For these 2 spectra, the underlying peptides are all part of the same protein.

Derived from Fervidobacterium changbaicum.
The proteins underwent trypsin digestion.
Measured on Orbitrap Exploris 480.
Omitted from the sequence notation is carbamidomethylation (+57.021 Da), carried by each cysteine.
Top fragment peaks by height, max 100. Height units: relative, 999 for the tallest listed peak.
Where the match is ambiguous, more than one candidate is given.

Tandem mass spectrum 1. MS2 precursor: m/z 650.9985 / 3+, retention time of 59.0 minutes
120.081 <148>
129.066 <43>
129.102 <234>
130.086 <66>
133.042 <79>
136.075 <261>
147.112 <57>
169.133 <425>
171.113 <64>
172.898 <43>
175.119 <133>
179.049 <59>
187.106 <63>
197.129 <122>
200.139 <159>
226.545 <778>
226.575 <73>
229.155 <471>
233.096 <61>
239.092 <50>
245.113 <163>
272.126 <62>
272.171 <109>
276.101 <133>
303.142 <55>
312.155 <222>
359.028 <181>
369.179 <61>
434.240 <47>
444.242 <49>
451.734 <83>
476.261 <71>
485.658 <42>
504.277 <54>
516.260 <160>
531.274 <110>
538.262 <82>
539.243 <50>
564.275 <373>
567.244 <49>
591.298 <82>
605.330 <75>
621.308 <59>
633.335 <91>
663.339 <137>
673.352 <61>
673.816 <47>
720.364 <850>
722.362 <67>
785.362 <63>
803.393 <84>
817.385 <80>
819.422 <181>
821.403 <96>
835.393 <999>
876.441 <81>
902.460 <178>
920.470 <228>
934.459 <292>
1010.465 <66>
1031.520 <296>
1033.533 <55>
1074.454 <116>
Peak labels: {"y2 +PE": 245.11, "y4 +YR": 564.28, "y5 +V": 663.34, "y7 +DG": 835.39, "y8 +V": 934.46, "y9 +P": 1031.52, "y9++": 516.26, "b2 +VS": 187.11, "b4 +EK": 444.24, "b6 +FE": 720.36, "b7 +V": 819.42, "b8 +T": 920.47, "b16++": 902.46, "y7-H2O": 817.39, "b8-H2O++": 451.73, "internal PV-CO": 169.13, "internal PV": 197.13, "internal PVD": 312.16, "internal GVYR": 476.26, "internal KFEV": 504.28, "F immonium": 120.08, "Y immonium": 136.08}
Proposed peptide: VSEKFEVTPVDGVYRPE
Assignment confidence: 0.99

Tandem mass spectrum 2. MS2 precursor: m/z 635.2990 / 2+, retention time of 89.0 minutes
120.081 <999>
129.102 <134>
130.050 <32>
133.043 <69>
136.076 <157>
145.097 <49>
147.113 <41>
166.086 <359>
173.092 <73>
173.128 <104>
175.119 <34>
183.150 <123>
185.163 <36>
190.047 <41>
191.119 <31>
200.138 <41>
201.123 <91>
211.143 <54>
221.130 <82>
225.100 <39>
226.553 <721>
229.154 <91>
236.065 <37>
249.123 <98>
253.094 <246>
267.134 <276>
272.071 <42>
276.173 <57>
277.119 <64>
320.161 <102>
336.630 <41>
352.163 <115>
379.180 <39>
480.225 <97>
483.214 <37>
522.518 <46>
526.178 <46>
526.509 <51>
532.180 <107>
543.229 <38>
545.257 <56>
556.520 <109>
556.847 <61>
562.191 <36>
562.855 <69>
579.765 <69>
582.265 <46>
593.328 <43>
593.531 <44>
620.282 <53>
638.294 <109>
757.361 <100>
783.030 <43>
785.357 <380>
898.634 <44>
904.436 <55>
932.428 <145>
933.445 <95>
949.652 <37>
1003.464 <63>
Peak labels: {"y1 +F": 166.09, "y2 +T": 267.13, "b2 +DH": 253.09, "b3 +V": 352.16, "b4 +Q": 480.23, "b6 +TG": 638.29, "b7 +F": 785.36, "b8 +F": 932.43, "b9 +A": 1003.46, "y2-H2O": 249.12, "y3-H2O": 320.16, "b6-H2O": 620.28, "a2": 225.10, "a7": 757.36, "a8": 904.44, "internal AT-CO": 145.10, "internal AT": 173.09, "F immonium": 120.08}
Proposed peptide: DHVQTGFFATF
Assignment confidence: 0.99

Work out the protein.
DUF1015 domain-containing protein (CBS1_01140, A0ABX5QQ01).

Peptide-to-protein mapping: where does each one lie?
DHVQTGFFATF (98-108), VSEKFEVTPVDGVYRPE (273-289).

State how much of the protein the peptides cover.
The peptides include 28 of the 411 residues of the protein (7%).